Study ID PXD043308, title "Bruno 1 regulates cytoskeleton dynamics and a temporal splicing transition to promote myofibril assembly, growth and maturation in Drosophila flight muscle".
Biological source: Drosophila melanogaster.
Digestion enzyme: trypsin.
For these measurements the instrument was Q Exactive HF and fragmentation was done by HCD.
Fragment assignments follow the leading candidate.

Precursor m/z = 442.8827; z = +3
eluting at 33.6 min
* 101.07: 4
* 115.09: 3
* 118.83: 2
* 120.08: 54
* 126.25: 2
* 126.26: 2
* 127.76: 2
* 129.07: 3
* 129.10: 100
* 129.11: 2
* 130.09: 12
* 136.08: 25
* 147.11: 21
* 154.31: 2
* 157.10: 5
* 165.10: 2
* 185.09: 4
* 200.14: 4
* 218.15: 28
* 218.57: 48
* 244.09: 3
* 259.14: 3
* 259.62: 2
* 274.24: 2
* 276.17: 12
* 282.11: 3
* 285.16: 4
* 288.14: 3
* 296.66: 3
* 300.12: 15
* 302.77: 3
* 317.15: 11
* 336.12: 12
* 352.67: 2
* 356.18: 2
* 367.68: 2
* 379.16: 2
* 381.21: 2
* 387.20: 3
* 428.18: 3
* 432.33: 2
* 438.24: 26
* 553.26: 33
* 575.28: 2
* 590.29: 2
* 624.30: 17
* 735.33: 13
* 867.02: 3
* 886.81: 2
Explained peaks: 129.10 [y1-H2O] | 120.08 [Imm-F] | 553.26 [y5] | 218.15 [y2] | 438.24 [y4] | 136.08 [Imm-Y] | 147.11 [y1] | 624.30 [y6] | 300.12 [int(PSD)] | 735.33 [y7-NH3] | 276.17 [b2] | 130.09 [y1-NH3] | 336.12 [int(DGY)] | 157.10 [int(PS-CO)] | 101.07 [Imm-Q] | 185.09 [int(PS)] | 200.14 [y2-H2O] | 244.09 [int(DQ)] | 282.11 [int(PSD-H2O)] | 259.14 [b2-NH3] | 428.18 [int(PSDQ)] | 367.68 [y7-H2O^2] | 381.21 [y3] | 590.29 [y11^2]
Best candidate: FKPSDQADGYAK (very strong)
Mods: none | Elemental formula: C59H87N15O20 | Matched intensity: 78% | Protein: Stretchin-Mlck, isoform U (Strn-Mlck, A0A0B4KG35) | Protein positions: 5931-5942 | Neutral mass: 1325.626 Da | Order not fixed by the main ion series: P3-Q6